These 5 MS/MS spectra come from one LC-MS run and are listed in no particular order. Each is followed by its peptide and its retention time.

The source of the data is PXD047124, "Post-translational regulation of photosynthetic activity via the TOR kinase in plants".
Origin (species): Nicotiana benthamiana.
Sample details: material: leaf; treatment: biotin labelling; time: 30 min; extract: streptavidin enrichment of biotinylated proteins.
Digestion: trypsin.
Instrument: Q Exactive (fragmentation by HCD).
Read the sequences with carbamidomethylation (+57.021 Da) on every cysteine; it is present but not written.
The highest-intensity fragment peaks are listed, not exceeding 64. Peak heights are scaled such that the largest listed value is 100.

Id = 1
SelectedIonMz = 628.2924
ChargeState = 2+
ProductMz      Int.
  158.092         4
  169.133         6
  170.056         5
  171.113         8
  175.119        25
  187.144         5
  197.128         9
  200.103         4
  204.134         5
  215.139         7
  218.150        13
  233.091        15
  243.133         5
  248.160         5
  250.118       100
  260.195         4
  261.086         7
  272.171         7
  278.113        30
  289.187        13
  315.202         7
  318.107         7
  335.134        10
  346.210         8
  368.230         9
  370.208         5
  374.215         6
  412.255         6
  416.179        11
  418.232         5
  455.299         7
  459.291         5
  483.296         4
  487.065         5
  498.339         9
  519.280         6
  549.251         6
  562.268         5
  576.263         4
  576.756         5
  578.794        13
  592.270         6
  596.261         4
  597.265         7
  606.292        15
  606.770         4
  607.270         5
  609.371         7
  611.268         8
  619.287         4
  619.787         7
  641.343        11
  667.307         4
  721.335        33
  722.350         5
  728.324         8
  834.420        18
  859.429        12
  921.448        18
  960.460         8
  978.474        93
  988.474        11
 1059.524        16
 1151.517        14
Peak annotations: y2 +AK at 218.150; y3 +A at 289.187; y4 +E at 418.232; y5 +T at 519.280; y7 +DS at 721.335; y8 +L at 834.420; y9 +S at 921.448; y10 +G at 978.474; b2 +NY at 278.113; b3 +G at 335.134; y10-H2O at 960.460; y11-H2O(2+) at 562.268; b2-NH3 at 261.086; b3-NH3 at 318.107; a2 at 250.118; precursor-H2O(2+) at 619.287; precursor-NH3(2+) at 619.787
Top hit: NYGSLDSTEAAK 0.99
Recorded at 15.4 min

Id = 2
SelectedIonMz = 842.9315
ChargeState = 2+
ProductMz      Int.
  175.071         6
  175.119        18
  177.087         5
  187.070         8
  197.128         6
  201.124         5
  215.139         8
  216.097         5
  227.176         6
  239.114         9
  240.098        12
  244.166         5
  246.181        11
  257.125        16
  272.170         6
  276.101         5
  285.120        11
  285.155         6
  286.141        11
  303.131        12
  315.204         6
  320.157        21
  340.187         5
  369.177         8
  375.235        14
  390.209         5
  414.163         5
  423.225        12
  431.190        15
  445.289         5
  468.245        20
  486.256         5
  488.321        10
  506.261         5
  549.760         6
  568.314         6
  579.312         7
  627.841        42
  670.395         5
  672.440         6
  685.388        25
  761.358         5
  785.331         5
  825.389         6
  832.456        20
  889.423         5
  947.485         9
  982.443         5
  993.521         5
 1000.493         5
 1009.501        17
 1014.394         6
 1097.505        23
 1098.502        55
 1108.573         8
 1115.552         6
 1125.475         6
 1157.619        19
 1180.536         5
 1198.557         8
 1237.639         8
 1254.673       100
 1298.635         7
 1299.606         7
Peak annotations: y2 +VK at 246.181; y6 at 685.388; y7 +F at 832.456; y8 +D at 947.485; y10 +PL at 1157.619; y10(2+) at 579.312; y11 +P at 1254.673; y11(2+) at 627.841; b2 +SS at 175.071; b3 +Q at 303.131; b4 +Q at 431.190; y11-NH3 at 1237.639; b3-H2O at 285.120; b4-NH3 at 414.163; int. SQ at 216.097; int. QQ at 257.125; int. PPLD at 423.225
Top hit: SSQQPPLDFPLNDVK 0.99
Recorded at 33.1 min

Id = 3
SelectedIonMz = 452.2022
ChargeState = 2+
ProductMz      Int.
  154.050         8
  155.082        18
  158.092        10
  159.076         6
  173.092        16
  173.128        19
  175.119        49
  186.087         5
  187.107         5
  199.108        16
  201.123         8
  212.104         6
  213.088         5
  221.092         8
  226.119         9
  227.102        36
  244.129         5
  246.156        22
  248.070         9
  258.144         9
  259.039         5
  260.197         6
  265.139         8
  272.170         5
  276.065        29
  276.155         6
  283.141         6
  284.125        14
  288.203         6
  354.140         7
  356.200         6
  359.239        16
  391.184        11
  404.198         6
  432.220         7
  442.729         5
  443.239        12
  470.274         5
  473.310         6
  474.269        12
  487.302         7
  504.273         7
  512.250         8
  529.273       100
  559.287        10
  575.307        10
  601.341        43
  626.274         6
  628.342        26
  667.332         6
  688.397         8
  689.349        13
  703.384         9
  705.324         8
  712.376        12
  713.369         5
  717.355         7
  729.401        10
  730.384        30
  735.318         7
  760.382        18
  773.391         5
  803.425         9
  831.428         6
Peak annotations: y1 +R at 175.119; y3 +QE at 432.220; y4 +P at 529.273; y4(2+) at 265.139; y5 +V at 628.342; b2 +DC at 276.065; y1-NH3 at 158.092; y4-NH3 at 512.250; a2 at 248.070
Top hit: DCVPQER 0.95
Another precursor seems to contribute: ATQNQLAR (2+, m/z 451.25): b2 at 173.092; y2 at 246.156; y3 at 359.239; y4 at 487.302; y5 at 601.341; y6 at 729.401
Recorded at 10.8 min

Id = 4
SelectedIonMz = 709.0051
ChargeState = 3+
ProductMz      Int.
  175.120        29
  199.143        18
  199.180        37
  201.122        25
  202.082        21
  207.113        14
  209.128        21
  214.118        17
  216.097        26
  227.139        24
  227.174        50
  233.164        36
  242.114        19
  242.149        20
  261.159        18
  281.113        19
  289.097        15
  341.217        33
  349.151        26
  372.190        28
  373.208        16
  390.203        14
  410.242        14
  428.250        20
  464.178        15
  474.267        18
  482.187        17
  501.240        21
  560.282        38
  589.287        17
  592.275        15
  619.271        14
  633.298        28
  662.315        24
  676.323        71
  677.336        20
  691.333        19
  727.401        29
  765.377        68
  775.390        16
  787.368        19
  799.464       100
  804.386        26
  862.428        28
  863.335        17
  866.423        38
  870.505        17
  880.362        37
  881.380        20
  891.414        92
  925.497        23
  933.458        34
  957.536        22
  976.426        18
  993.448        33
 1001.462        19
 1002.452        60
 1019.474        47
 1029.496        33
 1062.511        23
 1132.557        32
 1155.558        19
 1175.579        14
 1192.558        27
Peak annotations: y4 at 474.267; y5 +D at 589.287; y6 +S at 676.323; y7 +Q at 804.386; y8 +S at 891.414; y9 +Q at 1019.474; y10 +L at 1132.557; b3 +AAA at 214.118; b6 +NTY at 592.275; b8 +CQ at 880.362; b9 +L at 993.448; y9-H2O at 1001.462; y9-NH3 at 1002.452; y9-H2O(2+) at 501.240; b8-NH3 at 863.335; b9-NH3 at 976.426
Top hit: AAANTYCQLLQSQSDNNVK 0.99
Recorded at 26.4 min

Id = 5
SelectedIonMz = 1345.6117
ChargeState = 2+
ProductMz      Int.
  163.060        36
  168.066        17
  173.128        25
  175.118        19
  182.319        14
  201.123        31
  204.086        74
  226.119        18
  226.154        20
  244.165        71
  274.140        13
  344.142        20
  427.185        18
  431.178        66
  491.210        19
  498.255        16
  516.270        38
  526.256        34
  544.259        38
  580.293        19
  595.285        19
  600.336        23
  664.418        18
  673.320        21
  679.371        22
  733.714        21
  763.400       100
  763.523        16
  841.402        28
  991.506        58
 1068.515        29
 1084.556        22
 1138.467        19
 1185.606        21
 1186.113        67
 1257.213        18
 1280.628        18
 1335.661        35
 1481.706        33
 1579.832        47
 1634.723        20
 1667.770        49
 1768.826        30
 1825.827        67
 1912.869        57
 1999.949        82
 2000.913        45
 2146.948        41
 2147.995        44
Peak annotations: y2 +PK at 244.165; y5 +ENI at 600.336; y6 +Y at 763.400; y8 +EV at 991.506; y12 at 1481.706; y14 +GE at 1667.770; y15 +T at 1768.826; y16 +G at 1825.827; y17 +S at 1912.869; y19 +FS at 2146.948; b2 +TV at 201.123; b4 +DD at 431.178; b5 +I at 544.259; y2-H2O at 226.154; b5-H2O at 526.256; b6-H2O at 673.320; a2 at 173.128; int. DDI at 344.142; int. DDIF at 491.210
Top hit: TVDDIFSSGTGEFDEVEVYENIPK 0.90
Recorded at 45.8 min